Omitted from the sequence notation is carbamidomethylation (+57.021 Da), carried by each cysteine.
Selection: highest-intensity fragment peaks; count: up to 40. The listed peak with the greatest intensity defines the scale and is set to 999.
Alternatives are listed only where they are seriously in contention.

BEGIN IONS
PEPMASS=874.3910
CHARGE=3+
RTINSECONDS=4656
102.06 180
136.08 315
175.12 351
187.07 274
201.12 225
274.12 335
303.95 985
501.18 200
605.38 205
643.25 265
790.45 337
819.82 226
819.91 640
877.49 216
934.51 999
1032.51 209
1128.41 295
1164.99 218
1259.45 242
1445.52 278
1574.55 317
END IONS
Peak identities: immonium E at 102.06; immonium Y at 136.08; y1+ at 175.12; internal-GE at 187.07; y5+ at 605.38; y7+ at 790.45; y8+ at 877.49; y9+ at 934.51; b9+ at 1128.41; b10+ at 1259.45; b12+ at 1445.52; b13+ at 1574.55
Sequence: [Gln->pyro-Glu]-QEDVEDHYEMGEELGSGQFAIVR
Probability: 90%
Other possibilities: none
Protein match: Death-associated protein kinase 3 (Dapk3, O54784)
Location: 6-28
Species: Mus musculus
Order not shown by the fragments: Q1-E9, G11-E12, G17-Q18, F19-V22

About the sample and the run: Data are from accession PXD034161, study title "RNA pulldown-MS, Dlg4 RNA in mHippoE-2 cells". Sample organism: Mus musculus. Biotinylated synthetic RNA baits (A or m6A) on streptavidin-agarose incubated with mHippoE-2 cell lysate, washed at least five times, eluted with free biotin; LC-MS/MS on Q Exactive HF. Sample conditions: strain: mHippoE-2; material: hippocampal cell line lysate; extract: RNA pulldown, streptavidin-agarose, biotin elution. Digest: trypsin. Data were collected on Q Exactive HF.